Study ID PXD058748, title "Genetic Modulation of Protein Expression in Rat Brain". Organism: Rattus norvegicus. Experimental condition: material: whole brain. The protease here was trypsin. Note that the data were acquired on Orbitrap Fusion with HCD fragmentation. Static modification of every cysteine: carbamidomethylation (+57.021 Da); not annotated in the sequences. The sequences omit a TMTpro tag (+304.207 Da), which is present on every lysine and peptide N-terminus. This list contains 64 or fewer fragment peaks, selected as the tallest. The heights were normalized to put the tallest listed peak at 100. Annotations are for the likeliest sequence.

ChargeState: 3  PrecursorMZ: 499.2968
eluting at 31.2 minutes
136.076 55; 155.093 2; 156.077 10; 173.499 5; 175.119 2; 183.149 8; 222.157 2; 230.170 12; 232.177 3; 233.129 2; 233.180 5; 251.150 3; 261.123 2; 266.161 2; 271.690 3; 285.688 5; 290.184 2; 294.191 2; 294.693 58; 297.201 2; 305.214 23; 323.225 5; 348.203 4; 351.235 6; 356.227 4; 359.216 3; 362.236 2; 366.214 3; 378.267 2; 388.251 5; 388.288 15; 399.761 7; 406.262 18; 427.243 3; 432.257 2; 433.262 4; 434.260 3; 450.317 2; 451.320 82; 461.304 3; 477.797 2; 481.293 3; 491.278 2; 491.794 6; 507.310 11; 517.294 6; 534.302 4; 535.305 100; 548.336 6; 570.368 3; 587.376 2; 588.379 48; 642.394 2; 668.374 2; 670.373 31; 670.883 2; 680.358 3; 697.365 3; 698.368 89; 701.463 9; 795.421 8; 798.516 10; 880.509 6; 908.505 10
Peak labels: 451.32 -> y1 +K | 588.38 -> y2 +H | 294.69 -> y2(2+) | 701.46 -> y3 +L | 351.24 -> y3(2+) | 798.52 -> y4 +P | 399.76 -> y4(2+) | 481.29 -> y5(2+) +Y | 406.26 -> b1 +T | 535.31 -> b2 +E | 698.37 -> b3 +Y | 795.42 -> b4 +P | 908.51 -> b5 +L | 570.37 -> y2-H2O | 517.29 -> b2-H2O | 680.36 -> b3-H2O | 378.27 -> a1 | 507.31 -> a2 | 670.37 -> a3 | 880.51 -> a5 | 233.13 -> int. YP-CO | 251.15 -> int. LH | 261.12 -> int. YP | 348.20 -> int. PLH | 136.08 -> Imm-Y | 305.21 -> tag ion
Best hit: TEYPLHK
How sure: almost certain
Theoretical neutral mass: 1494.8692 Da
Precursor error: -0.4 ppm
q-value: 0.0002
Source protein: Ankyrin repeat and FYVE domain containing 1 (Ankfy1, A0A8I5Y6Q8)
Protein positions: 228-234
Order taken from the database: none